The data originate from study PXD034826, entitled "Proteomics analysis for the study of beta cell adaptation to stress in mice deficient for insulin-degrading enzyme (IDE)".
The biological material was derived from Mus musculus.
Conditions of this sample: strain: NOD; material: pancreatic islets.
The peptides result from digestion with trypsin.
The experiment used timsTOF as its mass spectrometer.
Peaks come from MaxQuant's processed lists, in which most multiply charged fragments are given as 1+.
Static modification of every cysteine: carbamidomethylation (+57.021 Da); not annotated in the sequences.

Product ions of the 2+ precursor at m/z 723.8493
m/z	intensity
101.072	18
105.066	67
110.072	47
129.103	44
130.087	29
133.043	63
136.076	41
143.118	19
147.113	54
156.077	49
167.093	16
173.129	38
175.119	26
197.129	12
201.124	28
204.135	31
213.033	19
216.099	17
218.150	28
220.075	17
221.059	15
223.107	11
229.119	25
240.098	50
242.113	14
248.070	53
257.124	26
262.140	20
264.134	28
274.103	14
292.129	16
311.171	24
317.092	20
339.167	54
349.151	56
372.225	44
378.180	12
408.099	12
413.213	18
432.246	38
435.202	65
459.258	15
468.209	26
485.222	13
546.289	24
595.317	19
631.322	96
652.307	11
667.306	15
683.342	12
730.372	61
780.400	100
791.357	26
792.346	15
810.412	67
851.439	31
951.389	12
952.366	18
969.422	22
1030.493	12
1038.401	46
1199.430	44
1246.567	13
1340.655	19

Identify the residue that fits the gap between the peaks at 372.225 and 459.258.
gap=87.033; residue=serine (S); residue mass=87.032

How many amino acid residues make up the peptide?
The peptide is 14 residues long.

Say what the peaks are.
ion	m/z
y8	780.400
b3	339.167
y1	147.113
b2	240.098
Imm-H	110.072
y1-18	129.103
y4	372.225
y9	851.439
y1-17	130.087
y2-17	201.124
y2	218.150
b4	468.209
y6	546.289
a3	311.171
Imm-Q	101.072
y5	459.258
b6	667.306
int. SPG	242.113
y7	683.342

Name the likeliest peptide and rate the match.
(pyro)-QQVEQAPHSSPGAK (high, 99%)